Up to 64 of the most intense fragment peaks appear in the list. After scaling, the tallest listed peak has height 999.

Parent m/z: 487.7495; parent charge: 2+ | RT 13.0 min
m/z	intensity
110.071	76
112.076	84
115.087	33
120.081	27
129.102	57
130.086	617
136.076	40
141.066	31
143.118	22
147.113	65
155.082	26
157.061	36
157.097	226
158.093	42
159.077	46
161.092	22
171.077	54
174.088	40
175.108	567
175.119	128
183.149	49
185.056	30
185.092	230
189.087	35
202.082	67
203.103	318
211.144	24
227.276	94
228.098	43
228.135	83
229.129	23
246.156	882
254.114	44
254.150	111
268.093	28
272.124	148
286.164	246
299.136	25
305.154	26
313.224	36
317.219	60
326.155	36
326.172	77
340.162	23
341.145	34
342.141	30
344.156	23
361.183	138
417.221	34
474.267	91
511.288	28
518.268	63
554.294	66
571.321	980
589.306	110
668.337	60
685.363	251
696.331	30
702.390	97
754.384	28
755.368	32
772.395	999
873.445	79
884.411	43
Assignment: TTSNPLDAR [99%]
Calculated monoisotopic mass: 973.4829 Da
Error: +1.6 ppm
Matched intensity: 70%
Backbone bonds with an ion: 8 of 8
Interpreted peaks:
158.09,y1-NH3
161.09,int. TS-CO
171.08,int. TS-H2O
174.09,int. SN-CO
175.11,a2
175.12,y1
183.15,int. PL-CO
185.09,b2-H2O
189.09,int. TS
202.08,int. SN
203.10,b2
211.14,int. PL
229.13,y2-NH3
246.16,y2
272.12,b3-H2O
286.16,y5 2+
299.14,int. SNP
326.17,int. PLD
344.16,y3-NH3
361.18,y3
474.27,y4
554.29,y5-NH3
571.32,y5
668.34,y6-NH3
685.36,y6
754.38,y7-H2O
755.37,y7-NH3
772.40,y7
873.45,y8

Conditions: Proteolysis was carried out with trypsin. The fragments were produced by HCD.